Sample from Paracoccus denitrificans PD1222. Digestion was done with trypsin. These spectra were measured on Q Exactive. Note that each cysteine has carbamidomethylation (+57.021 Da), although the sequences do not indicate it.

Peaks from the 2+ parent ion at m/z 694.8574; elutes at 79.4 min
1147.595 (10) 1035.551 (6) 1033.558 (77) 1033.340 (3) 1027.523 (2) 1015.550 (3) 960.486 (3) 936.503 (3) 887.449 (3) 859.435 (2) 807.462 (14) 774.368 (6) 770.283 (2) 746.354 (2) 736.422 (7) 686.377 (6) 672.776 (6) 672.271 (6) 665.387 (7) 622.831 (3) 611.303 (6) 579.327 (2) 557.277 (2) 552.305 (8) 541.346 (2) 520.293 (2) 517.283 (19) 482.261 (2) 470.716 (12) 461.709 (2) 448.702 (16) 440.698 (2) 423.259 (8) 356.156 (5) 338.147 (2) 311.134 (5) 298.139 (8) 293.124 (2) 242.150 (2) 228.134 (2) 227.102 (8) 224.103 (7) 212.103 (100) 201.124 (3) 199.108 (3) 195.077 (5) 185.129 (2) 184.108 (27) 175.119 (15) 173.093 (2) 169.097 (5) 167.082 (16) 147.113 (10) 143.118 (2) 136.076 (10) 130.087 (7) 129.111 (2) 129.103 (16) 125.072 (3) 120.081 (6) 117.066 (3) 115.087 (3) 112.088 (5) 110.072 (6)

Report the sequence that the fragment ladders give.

Precursor at m/z 694.8574 and 2+, hence neutral mass 1387.700 Da.

Beginning at water plus a proton (19.018), read the y ions from the C-terminus:
y1 147.113: +128.095 = K
y3 423.259: +276.146 = a gap that fits L/I + Y (order open)
y4 552.305: +129.046 = E
y5 665.387: +113.082 = L/I
y6 736.422: +71.035 = A
y7 807.462: +71.040 = A
y8 936.503: +129.041 = E
y9 1033.558: +97.055 = P
y10 1147.595: +114.037 = N
Between the last y ion and the whole peptide (MH+): 241.11 = an unresolved gap

Partial sequence: [gap 241.11]NPEAALE[gap 276.146]K. I and L are not distinguished.

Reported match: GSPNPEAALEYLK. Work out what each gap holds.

GSP weighs 241.106, for the gap of 241.11.
YL weighs 276.147, for the gap of 276.146.
The whole peptide comes to 1387.698 Da, against 1387.700 measured.

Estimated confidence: confident
Fragment assignments:
* 147.113 = y1
* 423.259 = y3
* 552.305 = y4
* 665.387 = y5
* 736.422 = y6
* 807.462 = y7
* 936.503 = y8
* 1033.558 = y9
* 517.283 = y9^2
* 1147.595 = y10
* 622.831 = y11^2
* 356.156 = b4
* 129.103 = y1-H2O
* 130.087 = y1-NH3
* 1015.550 = y9-H2O
* 224.103 = b3-H2O
* 338.147 = b4-H2O
* 117.066 = a2
* 298.139 = int PEA
* 482.261 = int PEAAL
* 611.303 = int PEAALE
* 136.076 = imm(Y)